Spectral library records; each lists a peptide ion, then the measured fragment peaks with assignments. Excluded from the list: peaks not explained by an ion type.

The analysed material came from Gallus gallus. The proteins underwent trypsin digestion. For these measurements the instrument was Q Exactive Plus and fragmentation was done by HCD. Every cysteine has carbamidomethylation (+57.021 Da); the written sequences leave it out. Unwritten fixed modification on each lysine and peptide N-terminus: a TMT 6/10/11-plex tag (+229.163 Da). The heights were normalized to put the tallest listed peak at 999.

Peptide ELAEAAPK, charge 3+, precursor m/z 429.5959
mz:102.0552 intensity:132 annotation:imm. E
mz:201.0866 intensity:25 annotation:AE internal
mz:230.1698 intensity:248 annotation:whole tag
mz:237.1674 intensity:519 annotation:y2^2
mz:331.2170 intensity:35 annotation:a1
mz:359.2118 intensity:183 annotation:b1
mz:376.2750 intensity:549 annotation:y1
mz:444.3012 intensity:34 annotation:a2
mz:472.2934 intensity:220 annotation:b2
mz:473.3279 intensity:999 annotation:y2
mz:515.3385 intensity:36 annotation:a3
mz:543.3331 intensity:369 annotation:b3
mz:615.4017 intensity:17 annotation:y4
mz:644.3807 intensity:102 annotation:a4
mz:672.3749 intensity:912 annotation:b4
mz:715.4163 intensity:58 annotation:a5
mz:743.4119 intensity:386 annotation:b5
mz:786.4514 intensity:11 annotation:a6
mz:814.4515 intensity:31 annotation:b6
Est. probability: 0.99

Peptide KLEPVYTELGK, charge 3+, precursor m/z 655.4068
mz:136.0755 intensity:131 annotation:imm. Y
mz:169.1333 intensity:119 annotation:PV-CO internal
mz:197.1278 intensity:84 annotation:PV internal
mz:203.1027 intensity:38 annotation:TE-CO internal
mz:230.1695 intensity:374 annotation:whole tag
mz:231.0967 intensity:56 annotation:TE internal
mz:294.2165 intensity:123 annotation:b1^2
mz:350.7588 intensity:156 annotation:b2^2
mz:360.1911 intensity:34 annotation:PVY internal
mz:376.2746 intensity:193 annotation:y1
mz:415.2798 intensity:999 annotation:b3^2
mz:433.2960 intensity:706 annotation:y2
mz:463.8060 intensity:541 annotation:b4^2
mz:513.3405 intensity:713 annotation:b5^2
mz:546.3796 intensity:459 annotation:y3
mz:559.4296 intensity:18 annotation:a1
mz:568.3263 intensity:18 annotation:y8^2
mz:587.4255 intensity:116 annotation:b1
mz:594.8715 intensity:367 annotation:b6^2
mz:636.3900 intensity:150 annotation:b7-H2O^2
mz:649.3993 intensity:79 annotation:parent-H2O^3
mz:657.4152 intensity:58 annotation:y4-H2O
mz:675.4216 intensity:232 annotation:y4
mz:700.5129 intensity:83 annotation:b2
mz:700.9105 intensity:100 annotation:b8-H2O^2
mz:709.9152 intensity:236 annotation:b8^2
mz:758.4619 intensity:21 annotation:y5-H2O
mz:766.4576 intensity:44 annotation:b9^2
mz:776.4683 intensity:399 annotation:y5
mz:801.5601 intensity:55 annotation:a3
mz:829.5527 intensity:231 annotation:b3
mz:926.6039 intensity:22 annotation:b4
mz:939.5298 intensity:288 annotation:y6
mz:997.6794 intensity:80 annotation:a5
mz:1025.6821 intensity:91 annotation:b5
mz:1038.5961 intensity:40 annotation:y7
mz:1117.6428 intensity:27 annotation:y8-H2O
mz:1135.6552 intensity:196 annotation:y8
mz:1188.7321 intensity:32 annotation:b6
mz:1418.8226 intensity:37 annotation:b8
mz:1531.9059 intensity:17 annotation:b9
Est. probability: 0.99

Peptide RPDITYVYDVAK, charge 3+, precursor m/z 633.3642
mz:136.0755 intensity:842 annotation:imm. Y
mz:230.1698 intensity:977 annotation:whole tag
mz:235.1445 intensity:93 annotation:YV-CO internal
mz:251.1031 intensity:66 annotation:YD-CO internal
mz:263.1392 intensity:50 annotation:YV internal
mz:279.0979 intensity:139 annotation:YD internal
mz:299.6785 intensity:771 annotation:b3^2
mz:356.2211 intensity:99 annotation:b4^2
mz:376.2748 intensity:999 annotation:y1
mz:378.1665 intensity:53 annotation:VYD internal
mz:386.2728 intensity:98 annotation:b1
mz:397.7406 intensity:128 annotation:b5-H2O^2
mz:406.7445 intensity:342 annotation:b5^2
mz:447.3123 intensity:943 annotation:y2
mz:479.2725 intensity:97 annotation:b6-H2O^2
mz:488.2759 intensity:681 annotation:b6^2
mz:537.8096 intensity:447 annotation:b7^2
mz:546.3804 intensity:576 annotation:y3
mz:581.3297 intensity:55 annotation:b3-NH3
mz:598.3546 intensity:170 annotation:b3
mz:619.3455 intensity:201 annotation:b8^2
mz:661.4072 intensity:579 annotation:y4
mz:676.8546 intensity:825 annotation:b9^2
mz:711.4381 intensity:66 annotation:b4
mz:795.4583 intensity:101 annotation:b5-NH3
mz:812.4807 intensity:109 annotation:b5
mz:824.4705 intensity:621 annotation:y5
mz:923.5396 intensity:138 annotation:y6
mz:947.5507 intensity:150 annotation:a6
mz:975.5401 intensity:327 annotation:b6
mz:1046.6223 intensity:110 annotation:a7
mz:1074.6094 intensity:132 annotation:b7
mz:1352.7063 intensity:105 annotation:b9
Est. probability: 0.99

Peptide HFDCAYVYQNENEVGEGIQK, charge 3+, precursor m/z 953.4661
mz:101.0711 intensity:78 annotation:imm. Q
mz:102.0551 intensity:49 annotation:imm. E
mz:136.0756 intensity:699 annotation:imm. Y
mz:187.0715 intensity:45 annotation:GE internal
mz:216.0976 intensity:67 annotation:NE-CO internal
mz:226.0819 intensity:195 annotation:NE-H2O internal
mz:230.1699 intensity:370 annotation:whole tag
mz:235.1430 intensity:58 annotation:YV-CO internal
mz:243.1090 intensity:65 annotation:QN internal
mz:244.0925 intensity:335 annotation:NE internal
mz:263.1387 intensity:46 annotation:YV internal
mz:292.1286 intensity:214 annotation:YQ internal
mz:315.1651 intensity:43 annotation:b3^2
mz:325.1505 intensity:31 annotation:NEV-H2O internal
mz:343.1610 intensity:50 annotation:NEV internal
mz:354.1395 intensity:36 annotation:QNE-H2O internal
mz:355.1234 intensity:82 annotation:ENE-H2O internal
mz:358.1365 intensity:81 annotation:NEN internal
mz:367.2286 intensity:184 annotation:b1
mz:372.1507 intensity:32 annotation:QNE internal
mz:373.1356 intensity:41 annotation:ENE internal
mz:376.2752 intensity:509 annotation:y1
mz:395.1810 intensity:242 annotation:b4^2
mz:406.1737 intensity:67 annotation:YQN internal
mz:430.6991 intensity:483 annotation:b5^2
mz:486.3210 intensity:62 annotation:y2-H2O
mz:487.1808 intensity:92 annotation:NENE internal
mz:487.3054 intensity:140 annotation:y2-NH3
mz:504.3336 intensity:727 annotation:y2
mz:512.2311 intensity:515 annotation:b6^2
mz:514.2970 intensity:105 annotation:b2
mz:535.2122 intensity:47 annotation:YQNE internal
mz:561.7645 intensity:215 annotation:b7^2
mz:617.4189 intensity:165 annotation:y3
mz:629.3242 intensity:345 annotation:b3
mz:643.2922 intensity:42 annotation:b8^2
mz:674.4385 intensity:688 annotation:y4
mz:707.3259 intensity:34 annotation:b9^2
mz:785.4684 intensity:61 annotation:y5-H2O
mz:789.3567 intensity:175 annotation:b4
mz:803.4814 intensity:188 annotation:y5
mz:828.8635 intensity:69 annotation:b11^2
mz:842.4999 intensity:68 annotation:y6-H2O
mz:843.4793 intensity:31 annotation:y6-NH3
mz:860.5007 intensity:999 annotation:y6
mz:877.3733 intensity:42 annotation:b12-NH3^2
mz:941.8938 intensity:46 annotation:b13-NH3^2
mz:950.4099 intensity:84 annotation:b13^2
mz:959.5703 intensity:384 annotation:y7
mz:995.4589 intensity:222 annotation:a6
mz:1023.4537 intensity:913 annotation:b6
mz:1070.6073 intensity:47 annotation:y8-H2O
mz:1088.6141 intensity:101 annotation:y8
mz:1094.5239 intensity:162 annotation:a7
mz:1122.5227 intensity:868 annotation:b7
mz:1202.6584 intensity:140 annotation:y9
mz:1257.5966 intensity:65 annotation:a8
mz:1285.5857 intensity:266 annotation:b8
mz:1413.6443 intensity:162 annotation:b9
mz:1445.7510 intensity:51 annotation:y11
Est. probability: 0.99

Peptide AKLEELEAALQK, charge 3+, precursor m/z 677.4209
mz:230.1698 intensity:454 annotation:whole tag
mz:244.1585 intensity:34 annotation:y2-NH3^2
mz:252.6699 intensity:32 annotation:y2^2
mz:273.2107 intensity:27 annotation:a1
mz:301.2071 intensity:49 annotation:b1
mz:309.2115 intensity:35 annotation:y3^2
mz:329.7341 intensity:59 annotation:b2^2
mz:376.2747 intensity:426 annotation:y1
mz:386.2767 intensity:99 annotation:b3^2
mz:450.7973 intensity:310 annotation:b4^2
mz:487.3033 intensity:106 annotation:y2-NH3
mz:504.3334 intensity:528 annotation:y2
mz:515.3198 intensity:748 annotation:b5^2
mz:571.8624 intensity:424 annotation:b6^2
mz:617.4161 intensity:386 annotation:y3
mz:636.3822 intensity:999 annotation:b7^2
mz:671.4099 intensity:275 annotation:parent-H2O^3
mz:671.9009 intensity:937 annotation:b8^2
mz:688.4550 intensity:329 annotation:y4
mz:698.4156 intensity:34 annotation:b9-H2O^2
mz:707.4191 intensity:667 annotation:b9^2
mz:759.4907 intensity:361 annotation:y5
mz:763.9610 intensity:122 annotation:b10^2
mz:771.5431 intensity:35 annotation:b3
mz:827.9956 intensity:95 annotation:b11^2
mz:865.5204 intensity:41 annotation:y11^2
mz:888.5318 intensity:205 annotation:y6
mz:900.5911 intensity:32 annotation:b4
mz:1001.6181 intensity:124 annotation:y7
mz:1029.6322 intensity:106 annotation:b5
mz:1130.6566 intensity:62 annotation:y8
mz:1142.7112 intensity:55 annotation:b6
mz:1271.7505 intensity:72 annotation:b7
mz:1413.8182 intensity:82 annotation:b9
Est. probability: 0.99